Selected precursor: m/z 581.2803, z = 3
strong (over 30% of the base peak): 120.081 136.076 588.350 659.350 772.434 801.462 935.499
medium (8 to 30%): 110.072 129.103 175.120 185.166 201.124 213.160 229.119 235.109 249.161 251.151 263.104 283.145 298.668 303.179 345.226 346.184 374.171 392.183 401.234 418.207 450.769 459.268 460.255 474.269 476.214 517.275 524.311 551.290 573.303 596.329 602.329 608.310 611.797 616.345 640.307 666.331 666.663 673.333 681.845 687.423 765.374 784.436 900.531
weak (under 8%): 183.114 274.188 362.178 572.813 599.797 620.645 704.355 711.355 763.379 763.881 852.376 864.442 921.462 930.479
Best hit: ESYFNGNADKVVDGAR
ID confidence: 99%
Not ruled out: none
Formula: C74H112N22O27; Theoretical neutral mass: 1740.8067 Da; Intensity explained: 23%; Bonds covered: 9 of 15; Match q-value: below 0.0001; Protein: Phosphoheptose isomerase (gmhA, Q72AV1); Neutral mass: 1740.819 Da; Residues whose order the peaks leave open: E1-S2, G6-K10, G14-A15
Matched peaks:
136.076  imm. Y
120.081  imm. F
608.310  y12^2
681.845  y13^2
551.290  y11^2
517.275  y5
175.120  y1
303.179  y3
616.345  y6
418.207  y4
673.333  y13-NH3^2
599.797  y12-NH3^2
763.881  y14^2 13C
763.379  y14^2

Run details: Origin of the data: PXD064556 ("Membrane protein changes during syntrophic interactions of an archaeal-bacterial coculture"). The study covers Nitratidesulfovibrio vulgaris str. Hildenborough and Methanococcus maripaludis S2. Sample details: material: whole cells; medium: CCMA medium, anaerobic, 37 °C; time: stationary phase. Peptides were generated by digestion with trypsin. Spectra were recorded on Orbitrap Exploris 480 using HCD fragmentation.